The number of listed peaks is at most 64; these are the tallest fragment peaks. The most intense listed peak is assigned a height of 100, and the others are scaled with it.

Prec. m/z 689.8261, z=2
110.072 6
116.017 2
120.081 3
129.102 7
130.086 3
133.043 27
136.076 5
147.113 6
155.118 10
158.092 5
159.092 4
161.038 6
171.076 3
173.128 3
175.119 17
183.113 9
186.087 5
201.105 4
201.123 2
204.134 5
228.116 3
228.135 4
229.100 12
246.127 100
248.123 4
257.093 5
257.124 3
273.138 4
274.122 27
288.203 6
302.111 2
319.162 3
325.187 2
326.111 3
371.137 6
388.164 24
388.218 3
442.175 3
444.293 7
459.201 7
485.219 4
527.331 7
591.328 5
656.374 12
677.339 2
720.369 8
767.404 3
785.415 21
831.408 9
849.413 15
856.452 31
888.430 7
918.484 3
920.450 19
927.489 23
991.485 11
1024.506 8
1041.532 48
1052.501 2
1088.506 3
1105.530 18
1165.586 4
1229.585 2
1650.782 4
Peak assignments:
  133.043 a1
  158.092 y1-NH3
  175.119 y1
  186.087 int. NA
  228.135 int. LN
  246.127 a2
  257.124 int. NAA
  274.122 b2
  288.203 y2
  371.137 b3-NH3
  388.164 b3
  442.175 b4-NH3
  444.293 y4
  459.201 b4
  527.331 y5-CH4SO
  591.328 y5
  656.374 y6-CH4SO
  720.369 y6
  785.415 y7-CH4SO
  831.408 y7-H2O
  849.413 y7
  856.452 y8-CH4SO
  920.450 y8
  927.489 y9-CH4SO
  991.485 y9
  1041.532 y10-CH4SO
  1088.506 y10-NH3
  1105.530 y10
Best candidate: C(+57.02)LNAAEEM(+15.99)GVIR (prob. 0.99)
Precursor error: -0.3 ppm | Explained intensity: 75% | Bond coverage: 9 of 11 | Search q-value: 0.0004

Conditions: Species listed for the study: Spodoptera frugiperda and Trichoplusia ni. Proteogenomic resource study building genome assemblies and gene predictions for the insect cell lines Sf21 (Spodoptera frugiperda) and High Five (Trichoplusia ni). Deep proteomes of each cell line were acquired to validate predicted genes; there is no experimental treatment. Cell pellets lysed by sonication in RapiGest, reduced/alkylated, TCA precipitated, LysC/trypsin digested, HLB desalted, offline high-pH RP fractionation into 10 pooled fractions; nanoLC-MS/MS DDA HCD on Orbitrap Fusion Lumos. Sample details: strain: Sf21; material: cells; extract: tryptic peptides, high pH reversed-phase prefractionated; method: MaxQuant Andromeda peak list, HCD FTMS. The protease used was trypsin. Where isotope peaks gave a fragment's charge, it was converted to its singly charged m/z.